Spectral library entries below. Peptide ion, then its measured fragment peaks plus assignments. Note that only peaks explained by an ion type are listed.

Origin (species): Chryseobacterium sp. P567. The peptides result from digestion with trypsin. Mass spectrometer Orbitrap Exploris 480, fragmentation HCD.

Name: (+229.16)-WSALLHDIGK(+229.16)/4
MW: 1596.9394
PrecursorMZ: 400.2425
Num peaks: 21
110.071 882 imm(H)
230.170 646 intact tag
364.235 80 internal LLH
366.177 210 internal LHD
376.276 999 y1
388.255 69 a1
416.250 215 b1
433.297 748 y2
456.280 94 y6(2+)
475.288 98 a2
479.261 117 internal LLHD
485.271 437 b2-18
503.281 693 b2
539.338 118 y8-18(2+)
546.325 94 a3
546.382 470 y3
556.310 78 b3-18
574.318 377 b3
661.408 915 y4
798.468 74 y5
800.488 59 b5
Est. probability: 99%

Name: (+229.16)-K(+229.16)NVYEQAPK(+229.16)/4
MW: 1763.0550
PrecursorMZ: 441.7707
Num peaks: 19
136.075 239 imm(Y)
230.170 161 intact tag
237.168 389 y2(2+)
293.112 14 internal YE
351.239 151 b2(2+)
376.275 445 y1
400.773 512 b3(2+)
473.328 999 y2
482.305 422 b4(2+)
544.365 52 y3
546.826 754 b5(2+)
601.849 10 b6-18(2+)
602.346 12 b6-17(2+)
610.855 410 b6(2+)
646.372 18 b7(2+)
701.473 11 b2
800.538 18 b3
963.604 10 b4
1092.642 41 b5
Est. probability: 99%